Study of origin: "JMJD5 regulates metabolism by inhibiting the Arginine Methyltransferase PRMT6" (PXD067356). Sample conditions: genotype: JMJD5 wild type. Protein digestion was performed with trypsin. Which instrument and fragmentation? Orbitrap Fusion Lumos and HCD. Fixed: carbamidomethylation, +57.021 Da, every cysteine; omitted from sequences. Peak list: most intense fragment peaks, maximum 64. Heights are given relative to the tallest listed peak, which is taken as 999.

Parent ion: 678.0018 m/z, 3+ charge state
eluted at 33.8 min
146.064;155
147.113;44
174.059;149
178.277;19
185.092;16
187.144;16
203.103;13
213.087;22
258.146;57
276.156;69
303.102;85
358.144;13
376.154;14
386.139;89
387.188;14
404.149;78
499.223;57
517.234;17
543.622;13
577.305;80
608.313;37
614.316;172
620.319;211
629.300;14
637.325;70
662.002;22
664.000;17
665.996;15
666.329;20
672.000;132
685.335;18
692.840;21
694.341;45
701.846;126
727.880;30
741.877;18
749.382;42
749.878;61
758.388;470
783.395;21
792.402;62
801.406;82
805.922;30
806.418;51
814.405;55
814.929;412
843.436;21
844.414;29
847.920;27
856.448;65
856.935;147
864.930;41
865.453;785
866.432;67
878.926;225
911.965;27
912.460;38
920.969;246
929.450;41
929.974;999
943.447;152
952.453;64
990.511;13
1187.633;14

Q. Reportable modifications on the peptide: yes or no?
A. Yes: acetylation on the N-terminus.

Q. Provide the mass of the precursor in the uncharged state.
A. The value is 2030.984 Da, the product of (m/z − 1.00728) and 3.

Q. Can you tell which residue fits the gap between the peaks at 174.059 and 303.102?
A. A residue mass of 129.043, that of glutamate (E), matches the observed gap of 129.043.

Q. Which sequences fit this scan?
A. [Acetyl]-METILEQQRRYHEEK, 0.99

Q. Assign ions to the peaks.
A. a_1 at 146.064 | y_1 at 147.113 | b_1 at 174.059 | y_3^2 at 203.103 | y_2-18 at 258.146 | y_2 at 276.156 | b_2 at 303.102 | a_3 at 376.154 | b_3-18 at 386.139 | y_3-18 at 387.188 | b_3 at 404.149 | b_4-18 at 499.223 | b_4 at 517.234 | y_12^3 at 543.622 | y_13^3 at 577.305 | y_14^3 at 620.319 | y_9^2 at 637.325 | precursor-18^3 at 672.000 | y_10-18^2 at 692.840 | y_10^2 at 701.846 | y_11-18^2 at 749.382 | y_11-17^2 at 749.878 | y_11^2 at 758.388 | y_12-18^2 at 805.922 | y_12-17^2 at 806.418 | b_12^2 at 814.405 | y_12^2 at 814.929 | y_13-18^2 at 856.448 | y_13-17^2 at 856.935 | y_13^2 at 865.453 | b_13^2 at 878.926 | y_14-18^2 at 920.969 | y_14^2 at 929.974 | b_14^2 at 943.447